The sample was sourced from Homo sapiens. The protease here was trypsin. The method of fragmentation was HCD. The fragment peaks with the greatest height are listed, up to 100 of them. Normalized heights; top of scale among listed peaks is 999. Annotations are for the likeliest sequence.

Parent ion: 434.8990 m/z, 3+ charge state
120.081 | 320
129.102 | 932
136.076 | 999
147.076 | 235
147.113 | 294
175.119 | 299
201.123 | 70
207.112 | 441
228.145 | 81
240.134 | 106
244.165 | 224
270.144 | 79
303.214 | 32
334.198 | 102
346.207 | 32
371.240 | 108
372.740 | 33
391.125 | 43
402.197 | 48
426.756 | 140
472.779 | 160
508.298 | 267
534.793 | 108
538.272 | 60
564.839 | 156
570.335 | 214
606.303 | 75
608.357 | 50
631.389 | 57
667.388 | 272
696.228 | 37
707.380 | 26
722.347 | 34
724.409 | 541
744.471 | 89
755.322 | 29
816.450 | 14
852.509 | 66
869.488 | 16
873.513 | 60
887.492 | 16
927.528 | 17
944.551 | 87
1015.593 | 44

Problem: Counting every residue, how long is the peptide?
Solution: 12 residues in total.

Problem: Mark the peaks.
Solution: 175.119 y1+, 570.335 y5+, 667.388 y6+, 334.198 y6++, 724.409 y7+, 852.509 y8+, 426.756 y8++, 534.793 y10++, 707.380 y7-NH3+, 207.112 a2+, 402.197 internal SEKG, 136.076 imm. Y

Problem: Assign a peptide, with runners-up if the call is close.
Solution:
- AYSEKGPPANIR (high, 99%)

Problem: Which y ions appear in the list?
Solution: y1, y5, y6, y7, y8 and y10.

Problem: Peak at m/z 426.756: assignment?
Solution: Peak m/z 426.756 -> y8++: the last 8 residues (KGPPANIR), charge 2+.

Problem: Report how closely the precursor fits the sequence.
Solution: The calculated m/z comes out at 434.8982, for an error of +1.8 ppm.